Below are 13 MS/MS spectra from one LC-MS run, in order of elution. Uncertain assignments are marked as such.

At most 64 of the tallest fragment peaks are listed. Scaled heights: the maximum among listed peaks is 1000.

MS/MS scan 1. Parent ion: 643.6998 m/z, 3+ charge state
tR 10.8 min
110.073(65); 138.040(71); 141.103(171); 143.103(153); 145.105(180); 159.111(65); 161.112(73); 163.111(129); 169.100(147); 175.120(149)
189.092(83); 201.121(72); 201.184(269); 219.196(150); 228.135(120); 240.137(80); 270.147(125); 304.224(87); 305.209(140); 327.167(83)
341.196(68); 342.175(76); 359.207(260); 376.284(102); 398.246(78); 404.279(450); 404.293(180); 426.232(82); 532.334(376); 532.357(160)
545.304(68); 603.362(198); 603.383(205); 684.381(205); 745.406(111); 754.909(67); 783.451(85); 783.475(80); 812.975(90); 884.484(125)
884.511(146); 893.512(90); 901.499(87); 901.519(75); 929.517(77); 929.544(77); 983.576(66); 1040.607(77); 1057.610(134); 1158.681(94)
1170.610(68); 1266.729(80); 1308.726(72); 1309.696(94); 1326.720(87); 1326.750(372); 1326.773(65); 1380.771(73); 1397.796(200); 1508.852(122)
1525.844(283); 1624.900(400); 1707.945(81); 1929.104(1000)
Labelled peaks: 175.120 [y1 +R], 359.207 [y3 +PS], 901.519 [y8], 1057.610 [y10 +GV], 1158.681 [y11 +T], 1326.750 [y13 +PA], 1397.796 [y14 +A], 1525.844 [y15 +Q], 404.279 [b1 +[iTRAQ8plex]-V], 532.334 [b2 +Q], 603.383 [b3 +A], 929.544 [b7], 341.196 [y3-H2O], 342.175 [y3-NH3], 684.381 [y6-NH3], 783.451 [y7-NH3], 884.484 [y8-NH3], 983.576 [y9-NH3], 1308.726 [y13-H2O], 1309.696 [y13-NH3], 1380.771 [y14-NH3], 754.909 [y15-NH3++], 376.284 [a1], 240.137 [APA internal], 270.147 [PAT internal], 327.167 [PATG internal]
Top hit: [iTRAQ8plex]-VQAPATGVTVSVRPSR [firm, 99%]
Intensity explained: 43%; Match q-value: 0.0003

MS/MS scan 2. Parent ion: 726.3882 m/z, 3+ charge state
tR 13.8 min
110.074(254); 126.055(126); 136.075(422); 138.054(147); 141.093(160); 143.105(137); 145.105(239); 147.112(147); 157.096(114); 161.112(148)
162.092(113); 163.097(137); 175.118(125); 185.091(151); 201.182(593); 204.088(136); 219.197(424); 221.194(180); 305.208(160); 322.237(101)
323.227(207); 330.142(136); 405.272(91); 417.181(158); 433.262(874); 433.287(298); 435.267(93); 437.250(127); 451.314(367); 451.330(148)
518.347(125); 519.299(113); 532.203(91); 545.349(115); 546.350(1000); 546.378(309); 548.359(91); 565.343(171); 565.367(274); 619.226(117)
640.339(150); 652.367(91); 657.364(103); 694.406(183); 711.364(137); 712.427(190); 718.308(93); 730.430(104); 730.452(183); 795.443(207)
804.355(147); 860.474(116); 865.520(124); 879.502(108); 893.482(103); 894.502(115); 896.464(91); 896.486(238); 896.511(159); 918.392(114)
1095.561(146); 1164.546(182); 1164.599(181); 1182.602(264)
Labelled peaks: 451.314 [y1 +K[iTRAQ8plex]], 565.367 [y2 +N], 694.406 [y3 +E], 795.443 [y4 +T], 896.511 [y5 +T], 546.350 [b2 +[iTRAQ8plex]-QL], 730.430 [b4 +PS], 1095.561 [b7 +YSD], 1182.602 [b8 +S], 712.427 [b4-H2O], 1164.599 [b8-H2O], 405.272 [a1], 136.075 [imm(Y)]
Top hit: [iTRAQ8plex]-QLPSYSDSVTTENK[iTRAQ8plex] [firm, 99%]
Intensity explained: 29%; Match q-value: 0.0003

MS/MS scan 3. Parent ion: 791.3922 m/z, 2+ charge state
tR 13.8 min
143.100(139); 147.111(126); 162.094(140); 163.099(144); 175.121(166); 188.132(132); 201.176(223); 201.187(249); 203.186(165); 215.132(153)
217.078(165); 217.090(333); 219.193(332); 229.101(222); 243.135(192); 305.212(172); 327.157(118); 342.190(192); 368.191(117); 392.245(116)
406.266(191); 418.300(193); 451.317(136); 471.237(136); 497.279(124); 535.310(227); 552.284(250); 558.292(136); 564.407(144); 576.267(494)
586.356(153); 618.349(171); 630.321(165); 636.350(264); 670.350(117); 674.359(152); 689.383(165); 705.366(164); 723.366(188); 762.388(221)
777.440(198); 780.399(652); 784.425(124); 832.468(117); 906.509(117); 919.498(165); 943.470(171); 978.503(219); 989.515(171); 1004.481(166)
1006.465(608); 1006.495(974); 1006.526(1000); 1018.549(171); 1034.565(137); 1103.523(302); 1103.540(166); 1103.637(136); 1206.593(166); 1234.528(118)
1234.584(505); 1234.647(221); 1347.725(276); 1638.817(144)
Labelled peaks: 576.267 [y5], 406.266 [b1 +[iTRAQ8plex]-T], 535.310 [b2 +E], 636.350 [b3 +T], 780.399 [b5 +SG], 1006.495 [b7 +PE], 1103.540 [b8 +P], 1234.584 [b9 +M], 217.078 [y2-H2O], 618.349 [b3-H2O], 705.366 [b4-H2O], 762.388 [b5-H2O], 978.503 [a7], 1206.593 [a9], 305.212 [whole tag]
Top hit: [iTRAQ8plex]-TETSGPEPMIES [firm, 99%]
Intensity explained: 33%; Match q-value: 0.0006

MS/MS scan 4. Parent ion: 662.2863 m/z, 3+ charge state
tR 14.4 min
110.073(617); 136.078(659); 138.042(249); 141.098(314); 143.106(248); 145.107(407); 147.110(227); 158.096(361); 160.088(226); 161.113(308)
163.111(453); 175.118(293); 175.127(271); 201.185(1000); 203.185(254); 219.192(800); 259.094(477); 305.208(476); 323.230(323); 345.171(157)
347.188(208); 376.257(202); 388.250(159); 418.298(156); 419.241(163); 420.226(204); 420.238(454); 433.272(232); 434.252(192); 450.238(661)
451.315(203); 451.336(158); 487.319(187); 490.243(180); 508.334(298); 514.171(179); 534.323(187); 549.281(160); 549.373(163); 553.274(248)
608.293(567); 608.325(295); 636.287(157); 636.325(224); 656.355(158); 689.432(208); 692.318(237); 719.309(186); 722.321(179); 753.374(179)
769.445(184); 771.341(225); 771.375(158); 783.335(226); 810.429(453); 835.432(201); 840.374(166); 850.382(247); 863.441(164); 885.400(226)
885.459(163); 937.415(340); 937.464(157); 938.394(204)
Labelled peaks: 175.118 [y1 +R], 450.238 [y4 +STS], 636.287 [y6 +AD], 783.335 [y7 +M[Oxidation]], 420.238 [b1 +[iTRAQ8plex]-D], 608.293 [b3 +MG], 771.375 [b4 +Y], 885.400 [b5 +N], 136.078 [imm(Y)], 305.208 [whole tag]
Top hit: [iTRAQ8plex]-DMGYNVSMM[Oxidation]ADSTSR [fair, 80%]; alternatively [iTRAQ8plex]-DMGYNVSM[Oxidation]MADSTSR [speculative, 20%]

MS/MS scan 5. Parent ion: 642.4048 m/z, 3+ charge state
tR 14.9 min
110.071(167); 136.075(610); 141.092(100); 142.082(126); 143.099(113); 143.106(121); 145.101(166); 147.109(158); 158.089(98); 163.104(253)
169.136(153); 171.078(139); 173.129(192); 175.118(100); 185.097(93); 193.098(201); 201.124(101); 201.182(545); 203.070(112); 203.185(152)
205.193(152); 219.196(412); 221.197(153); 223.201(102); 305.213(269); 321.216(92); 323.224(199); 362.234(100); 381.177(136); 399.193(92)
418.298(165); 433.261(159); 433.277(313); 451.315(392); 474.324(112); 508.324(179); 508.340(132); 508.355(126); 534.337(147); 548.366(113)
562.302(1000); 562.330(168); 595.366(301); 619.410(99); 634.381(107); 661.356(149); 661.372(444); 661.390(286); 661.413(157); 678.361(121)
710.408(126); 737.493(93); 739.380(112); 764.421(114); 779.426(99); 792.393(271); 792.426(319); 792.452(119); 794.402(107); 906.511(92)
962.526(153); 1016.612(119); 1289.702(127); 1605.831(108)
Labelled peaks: 451.315 [y1 +K[iTRAQ8plex]], 548.366 [y2 +P], 433.261 [y5++ +VMS], 474.324 [b3++ +[iTRAQ8plex]-K[iTRAQ8plex]PL], 305.213 [whole tag]
Top hit: [iTRAQ8plex]-K[iTRAQ8plex]PLIVMSPK[iTRAQ8plex] [good, 90%]
Intensity explained: 9%; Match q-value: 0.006

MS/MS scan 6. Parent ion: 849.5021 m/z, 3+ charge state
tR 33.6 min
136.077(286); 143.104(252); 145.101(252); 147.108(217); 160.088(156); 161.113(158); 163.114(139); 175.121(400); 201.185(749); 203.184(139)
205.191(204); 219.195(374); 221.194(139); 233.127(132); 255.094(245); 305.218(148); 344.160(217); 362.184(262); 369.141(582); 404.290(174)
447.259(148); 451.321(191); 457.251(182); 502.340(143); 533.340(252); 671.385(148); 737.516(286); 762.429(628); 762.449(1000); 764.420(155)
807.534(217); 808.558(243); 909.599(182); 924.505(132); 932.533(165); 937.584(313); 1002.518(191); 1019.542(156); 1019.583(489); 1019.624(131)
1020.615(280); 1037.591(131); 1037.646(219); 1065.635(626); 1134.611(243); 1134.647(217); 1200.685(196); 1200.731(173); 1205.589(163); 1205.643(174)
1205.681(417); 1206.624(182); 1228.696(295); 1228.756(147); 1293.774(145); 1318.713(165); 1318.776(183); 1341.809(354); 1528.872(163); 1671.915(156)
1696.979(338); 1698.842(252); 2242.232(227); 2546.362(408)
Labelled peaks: 175.121 [y1 +R], 502.340 [y4 +TII], 762.449 [y6 +PY], 1019.583 [y9 +SGI], 1134.611 [y10 +D], 1205.643 [y11 +A], 1318.713 [y12 +L], 737.516 [b1 +[iTRAQ8plex]-K[iTRAQ8plex]], 808.558 [b2 +A], 937.584 [b3 +E], 1065.635 [b4 +Q], 533.340 [b4++], 1228.696 [b5 +Y], 1341.809 [b6 +L], 1671.915 [b10], 932.533 [b12-H2O++], 2242.232 [b15-NH3], 909.599 [a3], 136.077 [imm(Y)]
Top hit: [iTRAQ8plex]-K[iTRAQ8plex]AEQYLADSGIPYTIIR [firm, 99%]
Intensity explained: 36%; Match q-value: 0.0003

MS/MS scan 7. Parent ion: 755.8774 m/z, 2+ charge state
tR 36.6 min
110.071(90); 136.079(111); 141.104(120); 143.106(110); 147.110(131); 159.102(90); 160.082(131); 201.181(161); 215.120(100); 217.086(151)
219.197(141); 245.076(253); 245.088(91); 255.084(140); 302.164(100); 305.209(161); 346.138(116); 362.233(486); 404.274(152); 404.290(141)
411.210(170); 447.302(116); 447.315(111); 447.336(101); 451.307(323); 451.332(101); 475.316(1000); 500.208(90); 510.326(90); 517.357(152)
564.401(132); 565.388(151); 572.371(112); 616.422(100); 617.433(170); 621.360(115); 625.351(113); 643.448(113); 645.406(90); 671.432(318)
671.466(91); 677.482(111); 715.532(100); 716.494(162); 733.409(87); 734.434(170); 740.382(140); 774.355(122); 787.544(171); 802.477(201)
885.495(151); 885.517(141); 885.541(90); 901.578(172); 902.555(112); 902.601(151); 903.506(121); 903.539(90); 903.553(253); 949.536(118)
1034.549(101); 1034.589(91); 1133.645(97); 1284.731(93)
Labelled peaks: 362.233 [b1 +[iTRAQ8plex]-G], 475.316 [b2 +I], 572.371 [b3 +P], 671.432 [b4 +V], 802.477 [b5 +M], 903.539 [b6 +T], 1034.549 [b7 +M], 1133.645 [b8 +V], 245.076 [y2-H2O], 885.517 [b6-H2O], 447.315 [a2], 305.209 [whole tag]
Top hit: [iTRAQ8plex]-GIPVMTMVDED [firm, 99%]
Intensity explained: 31%; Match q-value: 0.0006

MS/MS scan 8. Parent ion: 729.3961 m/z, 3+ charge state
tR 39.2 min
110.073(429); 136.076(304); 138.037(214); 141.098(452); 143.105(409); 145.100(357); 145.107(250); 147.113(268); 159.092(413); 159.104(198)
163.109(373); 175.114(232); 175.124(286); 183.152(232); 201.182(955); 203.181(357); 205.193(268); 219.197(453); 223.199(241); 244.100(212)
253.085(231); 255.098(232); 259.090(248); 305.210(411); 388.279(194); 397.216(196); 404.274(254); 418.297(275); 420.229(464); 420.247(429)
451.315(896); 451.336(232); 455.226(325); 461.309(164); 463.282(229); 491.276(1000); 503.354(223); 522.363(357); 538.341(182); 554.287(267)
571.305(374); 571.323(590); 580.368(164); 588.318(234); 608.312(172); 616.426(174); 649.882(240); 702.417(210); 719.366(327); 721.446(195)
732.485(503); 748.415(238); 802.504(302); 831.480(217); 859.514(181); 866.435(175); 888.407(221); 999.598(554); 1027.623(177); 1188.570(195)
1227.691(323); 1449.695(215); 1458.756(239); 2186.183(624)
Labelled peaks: 571.323 [y5], 1449.695 [y12], 999.598 [b3 +[iTRAQ8plex]-K[iTRAQ8plex]FD], 649.882 [b6++ +VEA], 554.287 [y5-NH3], 2186.183 [precursor], 159.092 [imm(W)], 305.210 [whole tag]
Top hit: [iTRAQ8plex]-K[iTRAQ8plex]FDVEAWMPGLER [good, 90%]
Intensity explained: 16%; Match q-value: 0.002

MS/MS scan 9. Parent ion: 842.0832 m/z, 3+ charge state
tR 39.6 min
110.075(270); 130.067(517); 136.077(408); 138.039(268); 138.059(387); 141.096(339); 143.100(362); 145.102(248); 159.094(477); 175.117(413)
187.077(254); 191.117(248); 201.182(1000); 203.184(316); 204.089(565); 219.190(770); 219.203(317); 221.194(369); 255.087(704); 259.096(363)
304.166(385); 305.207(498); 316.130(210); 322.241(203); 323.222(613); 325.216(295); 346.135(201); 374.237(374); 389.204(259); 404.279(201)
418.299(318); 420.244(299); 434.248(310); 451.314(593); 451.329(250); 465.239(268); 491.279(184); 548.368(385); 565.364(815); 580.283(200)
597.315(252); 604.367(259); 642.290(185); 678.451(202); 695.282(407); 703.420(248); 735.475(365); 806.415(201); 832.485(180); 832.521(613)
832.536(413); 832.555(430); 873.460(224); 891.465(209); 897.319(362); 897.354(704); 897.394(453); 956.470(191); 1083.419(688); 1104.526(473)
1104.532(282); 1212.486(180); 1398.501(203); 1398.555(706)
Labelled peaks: 451.314 [y1 +K[iTRAQ8plex]], 565.364 [y2 +N], 678.451 [y3 +I], 735.475 [y4 +G], 832.521 [y5 +P], 465.239 [b1 +[iTRAQ8plex]-C[Carbamidomethyl]], 897.354 [b5], 1083.419 [b6 +W], 1212.486 [b7 +E], 1398.555 [b9 +GE], 159.094 [imm(W)]
Top hit: [iTRAQ8plex]-C[Carbamidomethyl]DDSDWEGEFFPGINK[iTRAQ8plex] [firm, 99%]
Intensity explained: 23%; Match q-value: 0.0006

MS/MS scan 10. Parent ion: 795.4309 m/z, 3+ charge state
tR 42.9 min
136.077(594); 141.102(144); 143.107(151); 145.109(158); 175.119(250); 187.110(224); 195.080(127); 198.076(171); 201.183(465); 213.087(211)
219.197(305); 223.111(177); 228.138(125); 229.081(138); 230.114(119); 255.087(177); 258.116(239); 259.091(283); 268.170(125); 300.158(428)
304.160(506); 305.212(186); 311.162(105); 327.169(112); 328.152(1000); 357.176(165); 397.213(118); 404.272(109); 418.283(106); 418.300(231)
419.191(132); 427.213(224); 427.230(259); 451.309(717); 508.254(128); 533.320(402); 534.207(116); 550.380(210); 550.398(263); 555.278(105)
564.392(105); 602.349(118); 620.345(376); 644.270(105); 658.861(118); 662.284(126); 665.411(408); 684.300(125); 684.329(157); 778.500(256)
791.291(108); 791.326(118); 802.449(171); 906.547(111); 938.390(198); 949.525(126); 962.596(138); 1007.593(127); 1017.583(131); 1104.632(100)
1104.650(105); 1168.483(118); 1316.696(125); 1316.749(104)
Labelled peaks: 550.380 [y2 +VK[iTRAQ8plex]], 665.411 [y3 +D], 778.500 [y4 +I], 906.547 [y5 +Q], 1007.593 [y6 +T], 1104.650 [y7 +P], 1316.749 [y9 +PD], 658.861 [y9++], 229.081 [b2 +[Acetyl]-AD], 328.152 [b3 +V], 427.213 [b4 +V], 555.278 [b5 +Q], 684.329 [b6 +E], 300.158 [a3], 357.176 [VQE internal], 305.212 [whole tag]
Top hit: [Acetyl]-ADVVQEVSVVPDPTQIDVK[iTRAQ8plex] [firm, 99%]
Intensity explained: 29%; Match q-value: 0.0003

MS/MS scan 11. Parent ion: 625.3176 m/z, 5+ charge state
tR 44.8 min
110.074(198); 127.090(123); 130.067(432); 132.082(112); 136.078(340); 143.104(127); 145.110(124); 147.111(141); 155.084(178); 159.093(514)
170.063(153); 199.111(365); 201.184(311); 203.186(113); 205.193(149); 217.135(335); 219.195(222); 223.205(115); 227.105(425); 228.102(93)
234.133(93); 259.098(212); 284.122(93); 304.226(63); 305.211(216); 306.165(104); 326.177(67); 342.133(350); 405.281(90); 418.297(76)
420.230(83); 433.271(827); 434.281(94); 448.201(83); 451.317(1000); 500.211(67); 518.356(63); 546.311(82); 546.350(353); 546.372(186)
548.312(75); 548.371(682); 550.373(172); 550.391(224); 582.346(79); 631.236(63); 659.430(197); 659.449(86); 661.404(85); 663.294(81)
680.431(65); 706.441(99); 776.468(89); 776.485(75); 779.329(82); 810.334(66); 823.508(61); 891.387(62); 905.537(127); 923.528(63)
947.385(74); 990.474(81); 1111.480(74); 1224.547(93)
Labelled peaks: 451.317 [y1 +K[iTRAQ8plex]], 548.371 [y2 +P], 706.441 [y4 +SA], 433.271 [b1 +[iTRAQ8plex]-Q], 546.350 [b2 +L], 905.537 [b5-H2O], 405.281 [a1], 518.356 [a2], 136.078 [imm(Y)], 159.093 [imm(W)], 305.211 [whole tag]
Top hit: [iTRAQ8plex]-QLIYTFPEDASTSTGAPFWSAPK[iTRAQ8plex] [good, 90%]
Intensity explained: 37%; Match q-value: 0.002

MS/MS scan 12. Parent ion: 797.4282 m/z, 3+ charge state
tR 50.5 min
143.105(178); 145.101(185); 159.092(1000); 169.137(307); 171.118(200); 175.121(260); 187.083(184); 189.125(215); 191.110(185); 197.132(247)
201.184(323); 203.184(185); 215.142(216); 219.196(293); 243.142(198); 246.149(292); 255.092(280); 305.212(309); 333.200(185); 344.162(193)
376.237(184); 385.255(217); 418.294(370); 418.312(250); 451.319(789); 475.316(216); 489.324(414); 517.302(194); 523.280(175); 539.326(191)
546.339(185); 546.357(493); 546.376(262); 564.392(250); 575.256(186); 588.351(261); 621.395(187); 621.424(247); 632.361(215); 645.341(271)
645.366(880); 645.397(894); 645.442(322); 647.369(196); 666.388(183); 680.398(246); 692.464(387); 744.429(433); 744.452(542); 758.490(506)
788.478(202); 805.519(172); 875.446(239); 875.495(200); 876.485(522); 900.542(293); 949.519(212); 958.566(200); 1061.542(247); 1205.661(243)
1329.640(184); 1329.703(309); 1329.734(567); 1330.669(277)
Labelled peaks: 175.121 [y1 +R], 517.302 [y5], 588.351 [y6 +A], 645.366 [y7 +G], 744.429 [y8 +V], 1061.542 [y10 +WM], 418.294 [b1 +[iTRAQ8plex]-L], 489.324 [b2 +A], 546.357 [b3 +G], 900.542 [b7], 1329.703 [b12], 159.092 [imm(W)], 305.212 [whole tag]
Top hit: [iTRAQ8plex]-LAGPGSLGADGEWMVGAAIGTR [good, 90%]
Intensity explained: 28%; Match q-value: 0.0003

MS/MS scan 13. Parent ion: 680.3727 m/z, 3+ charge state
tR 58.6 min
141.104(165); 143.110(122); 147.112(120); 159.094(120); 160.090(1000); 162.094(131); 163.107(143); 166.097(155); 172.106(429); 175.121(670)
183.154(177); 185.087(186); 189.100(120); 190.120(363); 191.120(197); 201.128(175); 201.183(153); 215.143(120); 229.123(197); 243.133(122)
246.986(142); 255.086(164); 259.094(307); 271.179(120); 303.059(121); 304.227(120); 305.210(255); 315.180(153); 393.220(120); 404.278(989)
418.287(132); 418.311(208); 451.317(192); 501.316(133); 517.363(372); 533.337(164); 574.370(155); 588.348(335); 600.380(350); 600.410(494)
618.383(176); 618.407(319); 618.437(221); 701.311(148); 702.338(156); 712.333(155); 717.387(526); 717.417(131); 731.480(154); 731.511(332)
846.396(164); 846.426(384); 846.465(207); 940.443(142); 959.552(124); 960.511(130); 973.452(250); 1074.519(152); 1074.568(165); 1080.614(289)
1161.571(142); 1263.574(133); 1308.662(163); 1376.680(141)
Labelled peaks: 175.121 [y1 +R], 501.316 [y4 +NVL], 588.348 [y5 +S], 717.387 [y6 +E], 846.426 [y7 +E], 1161.571 [y10 +SDL], 1308.662 [y11 +F], 404.278 [b1 +[iTRAQ8plex]-V], 517.363 [b2 +I], 618.407 [b3 +T], 731.511 [b4 +I], 1080.614 [b7 +FSD], 271.179 [y2-NH3], 600.410 [b3-H2O], 305.210 [whole tag]
Top hit: [iTRAQ8plex]-VITIFSDLEESNVLR [firm, 99%]
Intensity explained: 37%; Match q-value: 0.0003

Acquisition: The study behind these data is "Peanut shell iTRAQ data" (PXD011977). The sample under study is from Arachis hypogaea. Conditions of this sample: run type: fraction series; material: shell; extract: high-pH reversed-phase peptide fraction; itraq channels: mixed treatment conditions. Peptides were generated by digestion with trypsin. Data were collected on TripleTOF 5600.